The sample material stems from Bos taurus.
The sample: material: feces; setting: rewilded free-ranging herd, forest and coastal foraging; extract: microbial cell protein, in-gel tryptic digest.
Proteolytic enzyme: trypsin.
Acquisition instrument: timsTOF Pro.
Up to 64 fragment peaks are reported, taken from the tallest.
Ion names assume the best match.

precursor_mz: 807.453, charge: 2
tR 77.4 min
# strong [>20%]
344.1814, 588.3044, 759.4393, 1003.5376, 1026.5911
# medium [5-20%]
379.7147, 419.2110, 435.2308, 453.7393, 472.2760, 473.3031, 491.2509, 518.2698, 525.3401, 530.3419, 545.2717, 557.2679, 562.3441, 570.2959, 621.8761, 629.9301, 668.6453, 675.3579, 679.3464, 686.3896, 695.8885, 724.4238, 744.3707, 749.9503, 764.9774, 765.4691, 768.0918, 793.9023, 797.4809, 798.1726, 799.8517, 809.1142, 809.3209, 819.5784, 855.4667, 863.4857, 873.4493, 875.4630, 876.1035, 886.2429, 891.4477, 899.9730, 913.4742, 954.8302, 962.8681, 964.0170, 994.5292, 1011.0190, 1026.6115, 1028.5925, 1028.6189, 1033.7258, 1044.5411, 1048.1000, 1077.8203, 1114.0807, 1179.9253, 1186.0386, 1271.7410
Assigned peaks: 344.1814 = y3 +PLD | 491.2509 = y4 +F | 588.3044 = y5 +P | 855.4667 = y8 +PGI | 759.4393 = b6 | 1026.5911 = b9 +PGI | 570.2959 = y5-H2O
Call: LLQEKFPGIPFPLD
Conf.: moderate, 65%